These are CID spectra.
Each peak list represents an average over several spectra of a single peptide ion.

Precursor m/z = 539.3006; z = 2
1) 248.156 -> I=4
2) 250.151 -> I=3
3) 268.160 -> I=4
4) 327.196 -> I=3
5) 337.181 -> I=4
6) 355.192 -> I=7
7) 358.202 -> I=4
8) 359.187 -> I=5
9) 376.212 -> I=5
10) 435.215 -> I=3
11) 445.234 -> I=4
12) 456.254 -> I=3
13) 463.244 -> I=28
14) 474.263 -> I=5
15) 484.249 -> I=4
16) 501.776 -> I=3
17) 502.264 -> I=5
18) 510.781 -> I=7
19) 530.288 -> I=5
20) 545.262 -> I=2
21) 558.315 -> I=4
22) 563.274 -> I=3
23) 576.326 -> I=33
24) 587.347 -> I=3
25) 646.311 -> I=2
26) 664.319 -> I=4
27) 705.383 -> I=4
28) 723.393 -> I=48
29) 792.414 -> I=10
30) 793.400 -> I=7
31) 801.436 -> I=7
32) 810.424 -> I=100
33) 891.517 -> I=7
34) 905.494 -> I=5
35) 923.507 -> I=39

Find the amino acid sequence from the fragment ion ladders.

Converting the precursor at m/z 539.3006 (2+) to neutral mass gives 1076.587 Da.

y series, read from the C-terminus, beginning at water plus a proton (19.018):
y2 248.156: +229.138 = a gap that could be K + T
y3 376.212: +128.056 = Q
y4 463.244: +87.032 = S
y5 576.326: +113.082 = L/I
y6 723.393: +147.067 = F
y7 810.424: +87.031 = S
y8 923.507: +113.083 = L/I
Last y ion to MH+: 154.09 = a gap that could be G + P

b fragments, read from the N-terminus, starting with one proton (1.007):
b? 268.160: +267.153 = unidentified residues
b? 355.192: +87.032 = S

Sequence with mass gaps: [154.09]LSFLSQ[229.138]. Mass does not tell L from I, so L stands for either.

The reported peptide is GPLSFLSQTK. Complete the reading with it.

154.09 Da is GP, whose residues add up to 154.074.
229.138 Da is TK, whose residues add up to 229.143.
Peptide mass: 1076.587 Da (calculated).

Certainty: 0.99
Peak identities:
ion	m/z
y7	810.424
y6	723.393
y8	923.507
y5	576.326
y4	463.244
y7-H2O	792.414
y9^2	510.781
y7-NH3	793.400
b4	355.192
y3	376.212
y8-H2O	905.494
y3-NH3	359.187
prec-H2O^2	530.288
y2	248.156
b3	268.160
b5-H2O	484.249
y5-H2O	558.315
y6-H2O	705.383
y4-H2O	445.234
b4-H2O	337.181
y3-H2O	358.202
SFLS internal	435.215
y9-H2O^2	501.776
a4	327.196
b3-H2O	250.151